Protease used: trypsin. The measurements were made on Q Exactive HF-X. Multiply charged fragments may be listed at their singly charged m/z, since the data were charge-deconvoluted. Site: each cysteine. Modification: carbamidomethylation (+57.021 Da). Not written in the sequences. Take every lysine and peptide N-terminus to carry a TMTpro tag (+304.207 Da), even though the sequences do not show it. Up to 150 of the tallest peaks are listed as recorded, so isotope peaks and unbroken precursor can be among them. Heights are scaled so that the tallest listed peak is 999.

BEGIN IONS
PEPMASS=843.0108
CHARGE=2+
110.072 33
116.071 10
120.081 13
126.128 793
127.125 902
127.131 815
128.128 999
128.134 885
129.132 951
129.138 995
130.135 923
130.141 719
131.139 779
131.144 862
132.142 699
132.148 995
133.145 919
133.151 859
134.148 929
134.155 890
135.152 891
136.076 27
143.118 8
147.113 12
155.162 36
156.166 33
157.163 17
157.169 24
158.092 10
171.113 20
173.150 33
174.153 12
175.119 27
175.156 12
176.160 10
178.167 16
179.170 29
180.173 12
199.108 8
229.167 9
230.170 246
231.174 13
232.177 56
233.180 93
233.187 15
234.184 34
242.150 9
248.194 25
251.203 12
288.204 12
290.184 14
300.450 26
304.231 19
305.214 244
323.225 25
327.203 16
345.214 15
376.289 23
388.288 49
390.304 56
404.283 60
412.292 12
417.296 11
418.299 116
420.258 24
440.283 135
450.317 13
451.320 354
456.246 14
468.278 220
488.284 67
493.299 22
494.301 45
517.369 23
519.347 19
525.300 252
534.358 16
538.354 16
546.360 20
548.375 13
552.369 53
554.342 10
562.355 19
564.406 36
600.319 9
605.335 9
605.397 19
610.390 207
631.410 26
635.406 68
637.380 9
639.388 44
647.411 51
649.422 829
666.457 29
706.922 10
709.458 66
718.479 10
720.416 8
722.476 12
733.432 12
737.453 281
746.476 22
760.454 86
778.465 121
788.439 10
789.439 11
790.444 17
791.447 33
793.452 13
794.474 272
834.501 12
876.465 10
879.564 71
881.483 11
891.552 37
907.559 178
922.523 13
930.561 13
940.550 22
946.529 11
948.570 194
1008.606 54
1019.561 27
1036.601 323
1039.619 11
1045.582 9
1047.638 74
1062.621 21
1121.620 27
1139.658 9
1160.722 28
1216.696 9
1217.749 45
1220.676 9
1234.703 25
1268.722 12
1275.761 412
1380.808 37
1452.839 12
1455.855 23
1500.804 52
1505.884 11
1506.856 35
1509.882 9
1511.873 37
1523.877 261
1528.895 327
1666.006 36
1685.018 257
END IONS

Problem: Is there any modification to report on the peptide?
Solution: Negative.

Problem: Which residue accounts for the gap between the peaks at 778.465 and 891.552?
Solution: Taking the difference yields 113.087, in agreement with leucine or isoleucine (L/I), residue mass 113.084.

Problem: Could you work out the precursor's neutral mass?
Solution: 1684.007 Da, the result of (m/z minus 1.00728) times 2.

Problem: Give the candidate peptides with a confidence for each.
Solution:
#1 YGLVGLEPTK (near certain, 99%)

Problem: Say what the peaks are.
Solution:
reporter 126.13
reporter 127.13
reporter 127.13
reporter 128.13
reporter 128.13
reporter 129.13
reporter 129.14
reporter 130.14
reporter 130.14
reporter 131.14
reporter 131.14
reporter 132.14
reporter 132.15
reporter 133.15
reporter 133.15
reporter 134.15
reporter 134.16
reporter 135.15
imm Y 136.08
int(GL-CO) 143.12
int(GL) 171.11
int(PT) 199.11
whole tag 305.21
int(GLVG) 327.20
a1 440.28
y1 451.32
b1 468.28
b2 525.30
y2-H2O 534.36
y2 552.37
a3 610.39
y3-H2O 631.41
y3 649.42
a4 709.46
b4 737.45
y4-H2O 760.45
y4 778.47
b5 794.47
precursor-NH3²⁺ 834.50
a6 879.56
y5 891.55
b6 907.56
y6-H2O 930.56
y6 948.57
a7 1008.61
b7 1036.60
y7 1047.64
y8 1160.72
b9-H2O 1216.70
y9 1217.75
b9 1234.70
precursor 1685.02

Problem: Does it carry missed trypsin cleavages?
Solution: No, none.